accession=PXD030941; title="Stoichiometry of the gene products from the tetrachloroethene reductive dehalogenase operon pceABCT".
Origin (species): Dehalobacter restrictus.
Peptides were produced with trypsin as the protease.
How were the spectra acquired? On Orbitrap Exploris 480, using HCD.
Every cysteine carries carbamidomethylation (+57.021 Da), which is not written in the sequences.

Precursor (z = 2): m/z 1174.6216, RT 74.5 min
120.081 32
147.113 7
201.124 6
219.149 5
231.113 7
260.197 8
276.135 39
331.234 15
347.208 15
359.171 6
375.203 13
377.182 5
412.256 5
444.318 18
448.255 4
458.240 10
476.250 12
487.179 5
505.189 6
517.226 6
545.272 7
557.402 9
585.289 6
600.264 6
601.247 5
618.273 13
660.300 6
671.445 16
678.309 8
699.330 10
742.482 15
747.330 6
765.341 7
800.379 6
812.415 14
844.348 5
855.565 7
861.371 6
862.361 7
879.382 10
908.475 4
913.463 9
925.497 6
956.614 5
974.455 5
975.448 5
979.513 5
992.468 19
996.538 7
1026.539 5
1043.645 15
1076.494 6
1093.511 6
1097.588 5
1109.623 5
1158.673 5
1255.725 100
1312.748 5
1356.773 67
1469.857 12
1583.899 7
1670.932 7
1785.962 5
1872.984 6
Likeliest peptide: AGFVTSDSNITPDSTLANILALK - 99%
Elemental formula: C103H170N26O36
Calculated mass: 2347.2271 Da
Precursor mass error: +0.7 ppm
Matched intensity: 79%
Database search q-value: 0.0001
Organism: Dehalobacter restrictus
Stretches of unproven order: A1-F3
Annotation: y1 147.113, y2 260.197, y3 331.234, y4 444.318, y5 557.402, y6 671.445, y7 742.482, y8 855.565, y9 956.614, y10 1043.645, y11 1158.673, y12 1255.725, y13 1356.773, y14 1469.857, y15 1583.899, y16 1670.932, y17 1785.962, y18 1872.984, b3 276.135, b4 375.203, b5 476.250, b7 678.309, b8 765.341, b9 879.382, b10 992.468, b11 1093.511, b5-H2O 458.240, b6-H2O 545.272, b7-H2O 660.300, b8-H2O 747.330, b9-H2O 861.371, b9-NH3 862.361, b10-H2O 974.455, b10-NH3 975.448, b11-NH3 1076.494, a4 347.208, a5 448.255, VT internal 201.124, LANI internal 412.256, PDSTLA internal 585.289, imm F 120.081